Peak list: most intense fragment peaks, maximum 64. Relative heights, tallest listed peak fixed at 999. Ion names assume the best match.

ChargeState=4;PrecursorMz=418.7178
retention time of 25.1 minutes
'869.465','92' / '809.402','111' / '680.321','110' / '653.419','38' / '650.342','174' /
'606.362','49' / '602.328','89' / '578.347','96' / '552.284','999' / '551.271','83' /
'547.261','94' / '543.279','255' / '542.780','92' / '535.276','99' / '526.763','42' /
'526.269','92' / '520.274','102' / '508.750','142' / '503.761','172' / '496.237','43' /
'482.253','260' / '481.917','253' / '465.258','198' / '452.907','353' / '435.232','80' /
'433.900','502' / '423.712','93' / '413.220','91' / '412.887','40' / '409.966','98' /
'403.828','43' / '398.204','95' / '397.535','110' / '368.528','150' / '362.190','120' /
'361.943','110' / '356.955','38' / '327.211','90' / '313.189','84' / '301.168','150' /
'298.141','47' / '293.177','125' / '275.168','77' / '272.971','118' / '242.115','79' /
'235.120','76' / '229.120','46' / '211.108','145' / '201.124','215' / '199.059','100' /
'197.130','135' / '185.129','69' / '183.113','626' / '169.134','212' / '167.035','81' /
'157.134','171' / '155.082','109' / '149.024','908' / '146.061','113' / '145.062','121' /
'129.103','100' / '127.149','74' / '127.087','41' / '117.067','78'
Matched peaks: 435.23 -> y8(2+), 503.76 -> y9(2+) +H, 552.28 -> y10(2+) +P, 368.53 -> y10(3+), 650.34 -> y12(2+) +PV, 433.90 -> y12(3+), 452.91 -> y13(3+) +G, 481.92 -> y14(3+) +S, 229.12 -> b2 +EV, 129.10 -> y1-H2O, 398.20 -> y7-NH3(2+), 543.28 -> y10-H2O(2+), 211.11 -> b2-H2O, 298.14 -> b3-H2O, 201.12 -> a2, 242.12 -> internal SGP, 482.25 -> y14(3+) M+1
Potential peptides:
  EVSGPVPHGSAHLQEK - good
Calculated monoisotopic mass: 1670.8376 Da
Explained intensity: 40%
Protein: PiggyBac transposable element-derived protein 1 (PGBD1, Q96JS3)
Taxon: Homo sapiens
Neutral mass: 1670.842 Da

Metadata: Organism: Homo sapiens. The technique used to fragment the peptides was HCD.